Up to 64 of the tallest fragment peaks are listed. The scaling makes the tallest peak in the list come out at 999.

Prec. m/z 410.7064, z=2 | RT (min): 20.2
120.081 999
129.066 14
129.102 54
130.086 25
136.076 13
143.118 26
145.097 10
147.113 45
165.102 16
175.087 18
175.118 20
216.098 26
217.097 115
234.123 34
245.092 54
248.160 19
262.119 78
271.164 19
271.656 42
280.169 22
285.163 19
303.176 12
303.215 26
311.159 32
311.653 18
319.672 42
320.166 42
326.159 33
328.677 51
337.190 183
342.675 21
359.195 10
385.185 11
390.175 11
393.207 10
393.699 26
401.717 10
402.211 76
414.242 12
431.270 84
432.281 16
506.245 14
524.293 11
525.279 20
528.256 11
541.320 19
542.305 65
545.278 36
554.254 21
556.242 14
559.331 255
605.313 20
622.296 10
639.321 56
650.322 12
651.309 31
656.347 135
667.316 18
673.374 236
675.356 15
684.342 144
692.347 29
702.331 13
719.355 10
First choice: TNVEETK - 0.85 or another sequence or form - 0.15
Modified residues: none
Mass error: +1.0 ppm
Bonds covered: 5 of 6
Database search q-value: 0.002
Observed mass: 819.398 Da
Peptide ends: one end was not made by the enzyme
Residues whose order the peaks leave open: none
What each peak is:
147.113 → y1+
248.160 → y2+
506.245 → y4+
605.313 → y5+
719.355 → y6+
216.098 → b2+
129.102 → y1-H2O+
130.086 → y1-NH3+
359.195 → y3-H2O+
702.331 → y6-NH3+

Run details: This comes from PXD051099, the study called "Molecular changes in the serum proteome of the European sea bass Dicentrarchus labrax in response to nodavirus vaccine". Sample organism: Dicentrarchus labrax. Sample conditions: material: blood serum. For digestion, trypsin was used. The experiment used Orbitrap Exploris 480 as its mass spectrometer.